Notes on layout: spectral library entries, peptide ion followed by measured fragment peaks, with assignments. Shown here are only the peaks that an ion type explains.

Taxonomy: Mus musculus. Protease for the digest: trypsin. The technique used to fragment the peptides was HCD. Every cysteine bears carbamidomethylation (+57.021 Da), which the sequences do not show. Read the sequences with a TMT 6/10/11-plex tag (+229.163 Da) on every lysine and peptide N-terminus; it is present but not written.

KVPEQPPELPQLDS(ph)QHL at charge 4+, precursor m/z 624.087
(101.072 0.152) = imm Q; (102.056 0.106) = imm E; (110.072 0.422) = imm H; (195.113 0.214) = internal-PP; (198.125 0.117) = internal-QP-CO;
(199.108 0.060) = internal-PE-CO; (226.119 0.307) = internal-QP; (227.103 0.136) = internal-PE; (230.171 0.238) = cleaved tag; (251.151 0.031) = y2-H2O;
(269.161 0.247) = y2; (323.172 0.098) = internal-QPP; (324.156 0.338) = internal-PPE; (339.203 0.033) = internal-LPQ; (343.753 0.208) = b2^2;
(355.162 0.030) = internal-PEQ; (380.195 0.030) = y3-NH3; (437.239 0.077) = internal-PPEL; (456.801 0.604) = b4^2; (466.242 0.078) = y4-H3PO4;
(520.831 1.000) = b5^2; (569.357 0.216) = b6^2; (569.857 0.220) = b6^2 13C; (581.270 0.155) = y5-H3PO4; (587.430 0.141) = b1;
(658.506 0.059) = a2; (673.894 0.032) = b8-NH3^2; (674.393 0.034) = b8-NH3^2 13C; (682.404 0.362) = b8^2; (686.503 0.101) = b2;
(694.356 0.104) = y6-H3PO4; (738.945 0.060) = b9^2; (912.595 0.107) = b4; (919.465 0.133) = y8-H3PO4; (1012.658 0.069) = a5;
(1040.655 0.169) = b5
Match probability: 0.99

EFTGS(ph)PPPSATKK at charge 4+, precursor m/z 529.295
(120.081 0.087) = imm F; (195.114 0.027) = internal-PP; (230.171 0.542) = cleaved tag; (331.219 0.104) = a1; (359.213 0.314) = b1;
(367.270 0.028) = y2^2; (376.277 0.085) = y1; (453.314 0.125) = y4^2; (478.286 0.086) = a2; (487.822 0.041) = y5-H2O^2;
(496.830 0.248) = y5^2; (506.282 0.352) = b2; (536.351 0.038) = y6-H2O^2; (545.357 1.000) = y6^2; (579.337 0.131) = a3;
(589.320 0.110) = b3-H2O; (593.882 0.425) = y7^2; (594.385 0.432) = y7^2 13C; (607.332 0.472) = b3; (664.349 0.043) = b4;
(733.373 0.141) = b5-H3PO4
Match probability: 0.99

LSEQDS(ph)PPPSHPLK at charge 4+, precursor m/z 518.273
(101.072 0.228) = imm Q; (102.056 0.355) = imm E; (110.072 1.000) = imm H; (230.171 0.994) = cleaved tag; (293.711 0.187) = y3^2;
(315.260 0.122) = a1; (343.255 0.336) = b1; (362.240 0.101) = y4^2; (376.277 0.597) = y1; (412.277 0.112) = b2-H2O;
(419.205 0.107) = internal-PPSH; (430.287 0.409) = b2; (454.283 0.168) = y6^2; (489.361 0.392) = y2; (502.809 0.412) = y7^2;
(503.311 0.478) = y7^2 13C; (531.337 0.152) = a3; (559.331 0.310) = b3; (586.414 0.898) = y3; (687.387 0.159) = b4
Match probability: 0.99

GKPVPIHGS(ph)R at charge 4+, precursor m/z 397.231
(110.072 0.485) = imm H; (112.087 0.021) = imm R-NH3; (175.119 0.065) = y1; (195.088 0.105) = internal-HG; (219.615 0.213) = y4-H3PO4^2;
(230.171 0.092) = cleaved tag; (301.163 0.255) = y3-H3PO4; (322.729 0.803) = b2^2; (371.257 0.039) = b3^2; (420.790 1.000) = b4^2;
(438.222 0.266) = y4-H3PO4; (551.307 0.063) = y5-H3PO4
Match probability: 0.99

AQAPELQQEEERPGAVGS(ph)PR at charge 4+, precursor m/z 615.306
(101.072 0.207) = imm Q; (102.056 0.112) = imm E; (112.088 0.029) = imm R-NH3; (169.098 0.040) = internal-AP; (175.119 0.396) = y1;
(199.108 0.097) = internal-PE-CO; (227.103 0.289) = internal-PE; (230.171 0.319) = cleaved tag; (242.151 0.037) = internal-LQ; (254.162 0.033) = y2-H2O;
(272.173 0.820) = y2; (273.213 0.031) = a1; (301.208 0.163) = b1; (398.217 0.037) = y4-H3PO4; (401.271 0.111) = a2;
(429.267 0.577) = b2; (439.753 0.139) = y9-H3PO4^2; (472.310 0.255) = a3; (483.279 0.034) = b3-NH3; (500.305 1.000) = b3;
(504.273 0.230) = y10-H3PO4^2; (568.317 0.032) = y6-H3PO4; (568.796 0.124) = y11-H3PO4^2; (633.320 0.217) = y12-H3PO4^2; (697.348 0.351) = y13-H3PO4^2;
(698.408 0.193) = a5; (722.398 0.252) = y8-H3PO4; (726.401 0.805) = b5; (761.377 0.112) = y14-H3PO4^2; (817.919 0.034) = y15-H3PO4^2;
(821.476 0.035) = b6-H2O; (839.484 0.158) = b6
Match probability: 0.99